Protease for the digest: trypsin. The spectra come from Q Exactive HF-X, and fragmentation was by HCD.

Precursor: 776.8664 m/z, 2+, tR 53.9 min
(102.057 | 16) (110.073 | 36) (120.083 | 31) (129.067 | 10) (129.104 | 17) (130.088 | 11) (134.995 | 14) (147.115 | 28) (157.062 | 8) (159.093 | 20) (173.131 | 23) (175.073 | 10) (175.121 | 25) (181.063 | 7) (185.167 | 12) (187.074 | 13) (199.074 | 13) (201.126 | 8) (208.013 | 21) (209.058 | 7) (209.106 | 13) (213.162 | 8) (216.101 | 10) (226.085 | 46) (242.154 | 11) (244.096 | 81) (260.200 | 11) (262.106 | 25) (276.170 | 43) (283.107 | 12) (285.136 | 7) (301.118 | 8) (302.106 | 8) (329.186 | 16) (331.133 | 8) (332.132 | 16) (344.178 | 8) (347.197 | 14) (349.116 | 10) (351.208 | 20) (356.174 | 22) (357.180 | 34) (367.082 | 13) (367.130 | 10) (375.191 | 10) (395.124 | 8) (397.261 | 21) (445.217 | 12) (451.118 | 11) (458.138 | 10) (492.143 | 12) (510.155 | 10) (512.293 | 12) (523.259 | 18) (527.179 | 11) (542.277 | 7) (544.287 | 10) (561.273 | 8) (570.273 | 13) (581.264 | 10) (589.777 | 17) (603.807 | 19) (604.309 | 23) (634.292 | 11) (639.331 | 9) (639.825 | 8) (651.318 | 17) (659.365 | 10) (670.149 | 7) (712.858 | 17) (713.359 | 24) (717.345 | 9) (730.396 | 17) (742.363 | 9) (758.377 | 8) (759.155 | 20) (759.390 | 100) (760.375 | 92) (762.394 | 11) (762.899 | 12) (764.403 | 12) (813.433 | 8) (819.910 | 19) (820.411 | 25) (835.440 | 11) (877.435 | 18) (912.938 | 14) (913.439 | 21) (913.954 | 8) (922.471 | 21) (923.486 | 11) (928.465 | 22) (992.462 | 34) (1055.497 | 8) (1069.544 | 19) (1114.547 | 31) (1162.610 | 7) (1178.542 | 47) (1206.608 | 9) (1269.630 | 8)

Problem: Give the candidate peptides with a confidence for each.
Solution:
* SSSIWDM[Oxidation]AFDHLK (prob. 0.99)

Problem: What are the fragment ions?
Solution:
110.073  imm(H)
120.083  imm(F)
129.104  y1-H2O
130.088  y1-NH3
147.115  y1
157.062  b2-H2O
159.093  imm(W)
175.073  b2
244.096  b3-H2O
260.200  y2
262.106  b3
347.197  a4
357.180  b4-H2O
375.191  b4
397.261  y3
512.293  y4
561.273  b5
581.264  y9-NH3²⁺
589.777  y9²⁺
659.365  y5
730.396  y6
813.433  y7-CH4SO
877.435  y7
928.465  y8-CH4SO
992.462  y8
1114.547  y9-CH4SO
1178.542  y9

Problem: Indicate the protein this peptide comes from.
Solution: ATP-binding cassette domain-containing protein (KII88_01770, A0AB35FXN7, Leuconostoc gelidum), residues 246 to 258 (shared; other genes: 1).